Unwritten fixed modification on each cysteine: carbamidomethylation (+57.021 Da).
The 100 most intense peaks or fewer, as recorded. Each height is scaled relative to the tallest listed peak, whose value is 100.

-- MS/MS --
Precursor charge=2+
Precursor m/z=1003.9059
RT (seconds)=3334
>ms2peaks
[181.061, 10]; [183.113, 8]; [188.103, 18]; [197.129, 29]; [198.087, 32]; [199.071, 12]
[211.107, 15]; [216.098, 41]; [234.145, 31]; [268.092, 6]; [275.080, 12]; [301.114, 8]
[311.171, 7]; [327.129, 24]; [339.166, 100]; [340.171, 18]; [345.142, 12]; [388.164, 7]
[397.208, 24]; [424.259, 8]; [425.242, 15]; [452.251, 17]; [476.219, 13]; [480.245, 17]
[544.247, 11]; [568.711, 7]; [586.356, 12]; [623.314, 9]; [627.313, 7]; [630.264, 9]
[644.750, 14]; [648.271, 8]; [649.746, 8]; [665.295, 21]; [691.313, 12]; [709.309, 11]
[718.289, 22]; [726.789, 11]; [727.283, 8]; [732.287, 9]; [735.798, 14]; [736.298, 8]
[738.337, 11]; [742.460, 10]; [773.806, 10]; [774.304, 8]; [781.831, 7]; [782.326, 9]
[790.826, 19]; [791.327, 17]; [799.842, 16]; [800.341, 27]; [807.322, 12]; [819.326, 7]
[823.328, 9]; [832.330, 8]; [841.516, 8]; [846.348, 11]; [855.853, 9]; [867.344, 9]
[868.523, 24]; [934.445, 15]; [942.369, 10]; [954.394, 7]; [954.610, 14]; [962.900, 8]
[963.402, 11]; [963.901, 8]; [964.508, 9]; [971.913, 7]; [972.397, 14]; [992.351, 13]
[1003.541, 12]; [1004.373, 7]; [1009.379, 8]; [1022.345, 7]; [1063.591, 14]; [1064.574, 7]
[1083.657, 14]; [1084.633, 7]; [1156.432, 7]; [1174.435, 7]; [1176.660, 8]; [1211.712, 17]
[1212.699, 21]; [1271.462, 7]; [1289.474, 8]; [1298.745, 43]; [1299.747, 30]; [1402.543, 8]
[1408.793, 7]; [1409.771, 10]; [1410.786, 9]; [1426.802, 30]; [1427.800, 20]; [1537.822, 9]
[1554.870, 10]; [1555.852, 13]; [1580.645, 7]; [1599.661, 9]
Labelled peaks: none made
Best hit: unassigned

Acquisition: Digestion protease: trypsin. The instrument in this experiment was Q Exactive; ions were fragmented by HCD.